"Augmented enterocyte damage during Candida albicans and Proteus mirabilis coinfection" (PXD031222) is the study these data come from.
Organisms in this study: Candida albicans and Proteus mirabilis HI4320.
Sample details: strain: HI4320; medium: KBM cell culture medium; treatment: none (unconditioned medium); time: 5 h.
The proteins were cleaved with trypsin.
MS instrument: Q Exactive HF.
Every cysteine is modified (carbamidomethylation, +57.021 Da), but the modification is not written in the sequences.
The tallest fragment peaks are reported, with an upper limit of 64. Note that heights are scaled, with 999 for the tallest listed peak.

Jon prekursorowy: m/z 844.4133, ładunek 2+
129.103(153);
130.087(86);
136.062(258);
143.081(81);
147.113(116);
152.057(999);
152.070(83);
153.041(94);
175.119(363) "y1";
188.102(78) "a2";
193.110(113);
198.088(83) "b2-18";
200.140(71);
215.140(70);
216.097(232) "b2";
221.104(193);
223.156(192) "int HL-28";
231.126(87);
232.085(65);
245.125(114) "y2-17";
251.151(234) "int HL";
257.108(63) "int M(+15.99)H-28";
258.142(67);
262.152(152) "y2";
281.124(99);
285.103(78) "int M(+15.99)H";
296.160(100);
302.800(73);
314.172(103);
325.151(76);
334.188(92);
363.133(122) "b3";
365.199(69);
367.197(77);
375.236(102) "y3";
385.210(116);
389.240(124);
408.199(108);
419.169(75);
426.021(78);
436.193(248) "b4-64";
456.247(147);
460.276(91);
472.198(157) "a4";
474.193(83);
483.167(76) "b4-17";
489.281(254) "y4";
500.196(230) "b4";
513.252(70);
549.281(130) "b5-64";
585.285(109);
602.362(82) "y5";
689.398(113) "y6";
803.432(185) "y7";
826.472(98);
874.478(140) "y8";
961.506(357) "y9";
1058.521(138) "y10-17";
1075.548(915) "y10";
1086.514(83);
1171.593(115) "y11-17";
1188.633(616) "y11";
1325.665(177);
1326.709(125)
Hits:
#1 NTM(+15.99)HLNSANSINISR 0.99
Mods: oxidation on M3; Molecular formula: C67H114N24O25S; Theoretical neutral mass: 1686.8108 Da; Precursor error: +0.8 ppm; Intensity explained: 54%; Cleavages seen: 13 of 14; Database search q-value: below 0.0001; From protein: Threonine synthase (thrC, B4F2U9); Taxon: Proteus mirabilis; Precursor neutral mass: 1686.812 Da; Order not fixed by the main ion series: N1-T2